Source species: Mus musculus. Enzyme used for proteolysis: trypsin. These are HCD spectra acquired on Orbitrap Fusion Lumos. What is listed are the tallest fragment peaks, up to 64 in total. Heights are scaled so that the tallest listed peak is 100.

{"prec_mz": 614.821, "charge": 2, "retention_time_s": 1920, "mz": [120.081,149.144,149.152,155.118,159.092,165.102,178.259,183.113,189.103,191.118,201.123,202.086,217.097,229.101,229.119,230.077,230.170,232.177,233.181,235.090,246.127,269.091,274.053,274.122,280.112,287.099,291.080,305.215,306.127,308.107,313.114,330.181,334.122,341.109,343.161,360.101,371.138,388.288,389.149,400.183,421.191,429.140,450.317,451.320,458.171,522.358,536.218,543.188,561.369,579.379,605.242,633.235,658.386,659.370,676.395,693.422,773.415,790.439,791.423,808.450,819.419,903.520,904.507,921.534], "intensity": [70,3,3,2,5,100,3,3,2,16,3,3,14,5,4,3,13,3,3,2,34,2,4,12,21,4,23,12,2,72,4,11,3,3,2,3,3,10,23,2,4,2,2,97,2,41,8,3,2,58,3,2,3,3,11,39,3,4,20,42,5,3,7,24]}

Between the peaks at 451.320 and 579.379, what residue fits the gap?
It works out to 128.059, which fits glutamine (Q) (residue mass 128.059).

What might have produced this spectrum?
{"[+42.0106]-M[+15.9949]AQFGGQK[+304.2071]": "strong, 95%"}

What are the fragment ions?
ion	m/z
y(1)	451.320
y(2)	579.379
y(4)	693.422
b(3)	389.149
b(4)	536.218
y(2)-H2O	561.369
y(4)-NH3	676.395
b(3)-H2O	371.138
b(6)-NH3	633.235
imm. F	120.081
cleaved tag	305.215

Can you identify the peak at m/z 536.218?
The annotation at m/z 536.218 is b(4), which stands for the first 4 residues (MAQF), charge 1+.

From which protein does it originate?
Cell division cycle and apoptosis regulator protein 1 (Ccar1, Q8CH18), residues 1 to 8.

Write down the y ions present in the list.
y1, y2 and y4.

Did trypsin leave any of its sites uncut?
Missed sites: 0.